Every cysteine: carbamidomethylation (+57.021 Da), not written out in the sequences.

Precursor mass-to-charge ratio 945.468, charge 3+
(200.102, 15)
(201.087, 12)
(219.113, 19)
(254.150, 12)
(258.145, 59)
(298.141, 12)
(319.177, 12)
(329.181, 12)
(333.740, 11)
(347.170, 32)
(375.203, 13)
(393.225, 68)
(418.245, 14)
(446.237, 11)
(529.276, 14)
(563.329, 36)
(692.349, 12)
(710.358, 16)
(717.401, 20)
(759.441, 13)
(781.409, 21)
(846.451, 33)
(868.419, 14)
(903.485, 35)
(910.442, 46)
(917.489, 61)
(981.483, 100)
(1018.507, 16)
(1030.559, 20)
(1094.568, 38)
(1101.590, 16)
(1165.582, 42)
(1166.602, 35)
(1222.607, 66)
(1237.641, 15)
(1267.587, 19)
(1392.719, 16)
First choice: AAGFVTYGTGLDNPSFAAIAEAM(+15.99)GIFAR
Certainty: almost certain
Modifications: oxidation on M23
Chemical formula: C128H192N32O39S
Backbone bonds with an ion: 14 of 27
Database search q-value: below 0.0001
Peaks accounted for:
(200.102, 15) "b3"
(201.087, 12) "internal-AE"
(219.113, 19) "internal-FA"
(254.150, 12) "none"
(258.145, 59) "none"
(298.141, 12) "none"
(319.177, 12) "a4"
(329.181, 12) "internal-GTGL"
(333.740, 11) "none"
(347.170, 32) "b4"
(375.203, 13) "internal-AGFV"
(393.225, 68) "y3"
(418.245, 14) "a5"
(446.237, 11) "b5"
(529.276, 14) "b6-H2O"
(563.329, 36) "y5"
(692.349, 12) "y13²⁺"
(710.358, 16) "b7"
(717.401, 20) "y7-CH4SO"
(759.441, 13) "none"
(781.409, 21) "y7"
(846.451, 33) "none"
(868.419, 14) "b9"
(903.485, 35) "none"
(910.442, 46) "y8"
(917.489, 61) "none"
(981.483, 100) "y9"
(1018.507, 16) "none"
(1030.559, 20) "y10-CH4SO"
(1094.568, 38) "y10"
(1101.590, 16) "none"
(1165.582, 42) "y11"
(1166.602, 35) "none"
(1222.607, 66) "none"
(1237.641, 15) "none"
(1267.587, 19) "b13"
(1392.719, 16) "none"
Further peaks fit a co-eluting peptide: SVAIAPAEVEGAFAEGLGFDGSAIEGLTR (3+, m/z 945.49): 258.145 -> b3 | 903.485 -> y9 | 1018.507 -> y10 | 1222.607 -> y12

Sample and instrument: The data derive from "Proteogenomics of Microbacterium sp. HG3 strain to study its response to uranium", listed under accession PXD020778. This sample is of Microbacterium sp. origin. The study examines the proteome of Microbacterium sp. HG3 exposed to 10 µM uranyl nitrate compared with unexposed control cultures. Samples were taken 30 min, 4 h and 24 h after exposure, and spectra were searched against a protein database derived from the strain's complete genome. Sample details: strain: HG3. Enzyme used for proteolysis: trypsin. Which instrument? Q Exactive HF.